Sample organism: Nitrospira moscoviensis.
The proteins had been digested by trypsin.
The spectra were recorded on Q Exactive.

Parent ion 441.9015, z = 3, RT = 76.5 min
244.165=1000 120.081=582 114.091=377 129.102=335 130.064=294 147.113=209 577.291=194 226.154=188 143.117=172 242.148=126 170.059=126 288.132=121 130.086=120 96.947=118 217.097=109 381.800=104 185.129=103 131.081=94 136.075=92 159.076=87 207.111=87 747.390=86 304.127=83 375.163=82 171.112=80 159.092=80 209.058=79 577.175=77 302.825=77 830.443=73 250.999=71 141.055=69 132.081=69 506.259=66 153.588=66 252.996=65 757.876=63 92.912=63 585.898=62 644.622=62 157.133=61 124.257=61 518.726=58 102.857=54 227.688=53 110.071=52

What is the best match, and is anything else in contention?
1) ASFSAIGLAFDPK, confident

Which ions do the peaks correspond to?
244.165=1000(y2) 120.081=582(immonium F) 114.091=377(?) 129.102=335(y1-H2O) 130.064=294(?) 147.113=209(y1) 577.291=194(b6) 226.154=188(y2-H2O) 143.117=172(internal IG-CO) 242.148=126(internal AIG) 170.059=126(?) 288.132=121(b3-H2O) 130.086=120(y1-NH3) 96.947=118(?) 217.097=109(?) 381.800=104(?) 185.129=103(internal AI) 131.081=94(a2) 136.075=92(?) 159.076=87(b2) 207.111=87(?) 747.390=86(?) 304.127=83(?) 375.163=82(b4-H2O) 171.112=80(internal IG) 159.092=80(?) 209.058=79(?) 577.175=77(?) 302.825=77(?) 830.443=73(?) 250.999=71(?) 141.055=69(?) 132.081=69(?) 506.259=66(y4) 153.588=66(?) 252.996=65(?) 757.876=63(?) 92.912=63(?) 585.898=62(?) 644.622=62(?) 157.133=61(internal AI-CO) 124.257=61(?) 518.726=58(?) 102.857=54(?) 227.688=53(?) 110.071=52(?)